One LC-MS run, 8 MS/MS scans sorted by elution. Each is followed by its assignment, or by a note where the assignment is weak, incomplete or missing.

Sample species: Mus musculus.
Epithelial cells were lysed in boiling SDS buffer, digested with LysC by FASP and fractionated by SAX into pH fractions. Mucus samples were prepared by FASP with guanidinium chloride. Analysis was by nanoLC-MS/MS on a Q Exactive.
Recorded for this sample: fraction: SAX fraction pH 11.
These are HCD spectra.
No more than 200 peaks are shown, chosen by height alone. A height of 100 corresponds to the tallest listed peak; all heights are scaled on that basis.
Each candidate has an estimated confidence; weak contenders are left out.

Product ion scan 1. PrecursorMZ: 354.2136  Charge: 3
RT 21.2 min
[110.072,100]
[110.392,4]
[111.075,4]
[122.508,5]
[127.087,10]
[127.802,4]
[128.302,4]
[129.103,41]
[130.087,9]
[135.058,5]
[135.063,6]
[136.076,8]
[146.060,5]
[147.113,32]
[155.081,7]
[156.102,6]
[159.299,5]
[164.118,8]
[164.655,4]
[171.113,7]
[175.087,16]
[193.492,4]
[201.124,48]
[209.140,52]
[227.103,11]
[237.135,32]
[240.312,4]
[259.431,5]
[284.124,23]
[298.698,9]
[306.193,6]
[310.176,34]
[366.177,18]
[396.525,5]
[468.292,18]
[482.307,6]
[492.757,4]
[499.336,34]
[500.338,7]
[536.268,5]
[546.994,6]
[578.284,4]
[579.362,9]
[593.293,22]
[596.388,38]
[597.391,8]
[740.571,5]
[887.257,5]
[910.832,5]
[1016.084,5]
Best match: DIHVPPRVK, 85%
Peak identities: imm(H) = 110.07, imm(H) isotope = 111.08, y1-H2O+ = 129.10, y1-NH3+ = 130.09, y1+ = 147.11, a2+ = 201.12, internal HV-CO = 209.14, internal HV = 237.14, y5++ = 298.70, b3+ = 366.18, y4-NH3+ = 482.31, y4+ = 499.34, y4+ isotope = 500.34, y5-NH3+ = 579.36, y5+ = 596.39, y5+ isotope = 597.39

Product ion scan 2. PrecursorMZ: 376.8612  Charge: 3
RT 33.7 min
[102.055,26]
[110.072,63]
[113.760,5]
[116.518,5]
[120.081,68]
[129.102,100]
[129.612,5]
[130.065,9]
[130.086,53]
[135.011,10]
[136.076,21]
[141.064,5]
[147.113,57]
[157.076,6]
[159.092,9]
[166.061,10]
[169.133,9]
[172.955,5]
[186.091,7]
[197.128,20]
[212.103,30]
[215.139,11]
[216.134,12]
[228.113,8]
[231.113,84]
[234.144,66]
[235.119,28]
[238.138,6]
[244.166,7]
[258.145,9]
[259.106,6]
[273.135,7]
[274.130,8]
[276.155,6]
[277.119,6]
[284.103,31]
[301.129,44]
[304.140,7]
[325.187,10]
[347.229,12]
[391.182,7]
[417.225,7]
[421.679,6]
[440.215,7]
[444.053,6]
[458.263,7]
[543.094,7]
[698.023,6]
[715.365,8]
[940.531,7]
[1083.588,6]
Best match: unassigned

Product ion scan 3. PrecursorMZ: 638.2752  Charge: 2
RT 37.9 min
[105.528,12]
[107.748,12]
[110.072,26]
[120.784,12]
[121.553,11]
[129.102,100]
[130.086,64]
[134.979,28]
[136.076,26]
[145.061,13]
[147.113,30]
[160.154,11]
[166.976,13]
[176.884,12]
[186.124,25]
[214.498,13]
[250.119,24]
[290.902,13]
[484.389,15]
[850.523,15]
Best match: no confident match

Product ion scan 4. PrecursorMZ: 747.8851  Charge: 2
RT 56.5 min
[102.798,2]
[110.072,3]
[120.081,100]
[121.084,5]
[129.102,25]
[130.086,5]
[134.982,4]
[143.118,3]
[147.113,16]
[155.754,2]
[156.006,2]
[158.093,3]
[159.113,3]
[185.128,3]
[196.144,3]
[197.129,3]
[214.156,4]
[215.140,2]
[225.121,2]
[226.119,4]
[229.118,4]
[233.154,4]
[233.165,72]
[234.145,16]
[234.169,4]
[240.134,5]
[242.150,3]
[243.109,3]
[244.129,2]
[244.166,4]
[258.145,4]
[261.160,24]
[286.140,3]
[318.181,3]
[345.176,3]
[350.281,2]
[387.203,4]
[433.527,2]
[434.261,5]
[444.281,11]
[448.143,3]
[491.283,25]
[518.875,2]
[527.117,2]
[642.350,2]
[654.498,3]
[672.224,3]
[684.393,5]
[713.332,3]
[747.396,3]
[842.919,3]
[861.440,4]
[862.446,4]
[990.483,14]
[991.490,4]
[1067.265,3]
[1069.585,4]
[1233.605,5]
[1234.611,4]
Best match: not identified

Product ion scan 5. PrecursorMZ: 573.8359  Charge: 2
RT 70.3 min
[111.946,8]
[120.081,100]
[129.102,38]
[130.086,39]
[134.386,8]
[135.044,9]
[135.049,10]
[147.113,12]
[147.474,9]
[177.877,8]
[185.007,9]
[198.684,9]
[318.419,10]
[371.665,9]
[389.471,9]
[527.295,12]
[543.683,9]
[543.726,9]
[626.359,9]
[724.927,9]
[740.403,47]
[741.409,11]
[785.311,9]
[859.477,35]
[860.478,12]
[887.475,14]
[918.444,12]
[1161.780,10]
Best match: RQELVNFLK, 95%
Peak identities: imm(F) = 120.08, y1-H2O+ = 129.10, y1-NH3+ = 130.09, y1+ = 147.11, b4+ = 527.30, b5+ = 626.36, b6+ = 740.40, b6+ isotope = 741.41, a7+ = 859.48, a7+ isotope = 860.48, b7+ = 887.48

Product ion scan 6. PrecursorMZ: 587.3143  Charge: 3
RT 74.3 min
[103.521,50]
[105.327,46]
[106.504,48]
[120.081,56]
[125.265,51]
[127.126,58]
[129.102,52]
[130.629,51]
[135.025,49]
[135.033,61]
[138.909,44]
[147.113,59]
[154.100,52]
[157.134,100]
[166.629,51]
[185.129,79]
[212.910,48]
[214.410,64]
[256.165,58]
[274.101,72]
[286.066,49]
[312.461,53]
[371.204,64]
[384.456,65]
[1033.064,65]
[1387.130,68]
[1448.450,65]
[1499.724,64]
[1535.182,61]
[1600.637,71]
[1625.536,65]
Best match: unidentified

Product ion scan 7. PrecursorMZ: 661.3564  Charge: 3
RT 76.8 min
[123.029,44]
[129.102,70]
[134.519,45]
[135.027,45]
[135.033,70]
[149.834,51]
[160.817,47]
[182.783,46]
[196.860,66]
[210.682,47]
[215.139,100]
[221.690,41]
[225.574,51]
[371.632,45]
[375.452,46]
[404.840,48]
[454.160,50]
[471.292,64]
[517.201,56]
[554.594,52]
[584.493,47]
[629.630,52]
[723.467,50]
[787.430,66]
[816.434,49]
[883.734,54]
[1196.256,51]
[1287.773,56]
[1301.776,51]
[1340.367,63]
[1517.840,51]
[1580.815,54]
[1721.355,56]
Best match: unassigned

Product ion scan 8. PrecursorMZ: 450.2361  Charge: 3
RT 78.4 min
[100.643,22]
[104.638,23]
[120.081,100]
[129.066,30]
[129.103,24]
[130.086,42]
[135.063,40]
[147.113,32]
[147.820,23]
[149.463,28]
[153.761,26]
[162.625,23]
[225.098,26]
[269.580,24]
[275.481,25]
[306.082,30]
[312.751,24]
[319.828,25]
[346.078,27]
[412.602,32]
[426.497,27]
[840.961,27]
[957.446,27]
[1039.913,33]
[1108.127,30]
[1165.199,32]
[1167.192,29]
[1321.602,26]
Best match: unknown